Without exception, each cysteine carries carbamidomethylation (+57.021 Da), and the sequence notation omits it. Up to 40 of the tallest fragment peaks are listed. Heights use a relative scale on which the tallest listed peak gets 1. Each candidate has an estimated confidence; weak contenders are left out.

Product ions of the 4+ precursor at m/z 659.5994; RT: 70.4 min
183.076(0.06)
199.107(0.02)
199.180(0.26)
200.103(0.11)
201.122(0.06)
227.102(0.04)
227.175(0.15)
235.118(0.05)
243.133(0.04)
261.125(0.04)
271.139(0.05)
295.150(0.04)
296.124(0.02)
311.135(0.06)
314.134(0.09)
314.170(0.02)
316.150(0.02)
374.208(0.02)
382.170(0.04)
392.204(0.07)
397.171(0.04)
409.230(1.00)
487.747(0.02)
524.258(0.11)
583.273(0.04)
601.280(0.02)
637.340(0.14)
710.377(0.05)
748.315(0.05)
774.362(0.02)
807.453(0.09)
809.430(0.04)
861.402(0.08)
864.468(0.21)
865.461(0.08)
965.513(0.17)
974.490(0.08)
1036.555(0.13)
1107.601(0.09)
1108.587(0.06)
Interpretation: LISPESTVM[Oxidation]LLEAQAATGGIIDPHR
Certainty: 0.90
Mods: oxidation on M9
Elemental formula: C114H191N31O38S
Monoisotopic mass: 2634.3687 Da
Error: -0.1 ppm
Bond coverage: 10 of 24
Taxon: Homo sapiens
Observed mass: 2634.368 Da
Order not fixed by the main ion series: S3-M9, L10-Q14, G19-I20, P23-R25
Explained peaks: 199.107 (internal-PE-CO); 199.180 (a(2)); 200.103 (internal-AQ); 201.122 (internal-IS); 227.102 (internal-PE); 227.175 (b(2)); 235.118 (internal-PH); 243.133 (internal-LE); 261.125 (internal-M[Oxidation]L); 271.139 (internal-AQA); 295.150 (y(2)-NH3); 296.124 (internal-SPE-H2O); 314.134 (internal-SPE); 314.170 (internal-LEA); 392.204 (y(3)-NH3); 409.230 (y(3)); 524.258 (y(4)); 637.340 (y(5)); 710.377 (b(7)-H2O); 807.453 (y(7)); 809.430 (b(8)-H2O); 864.468 (y(8)); 965.513 (y(9)); 974.490 (b(9)); 1036.555 (y(10)); 1107.601 (y(11))

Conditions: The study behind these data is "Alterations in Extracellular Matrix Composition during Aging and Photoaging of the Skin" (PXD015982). This sample is of Homo sapiens origin. The study examines how intrinsic aging and photoaging change the proteomic composition of the human dermal extracellular matrix. Skin from six donors in two groups (likely young and aged) was sampled at the hip, the inner arm (sun-protected) and the forearm (sun-exposed). Each sample was split into sequential cellular, soluble ECM and insoluble ECM fractions, which were analysed separately. Conditions of this sample: material: skin, inner arm (sun-protected). Enzyme: trypsin. Measured on LTQ Orbitrap Velos.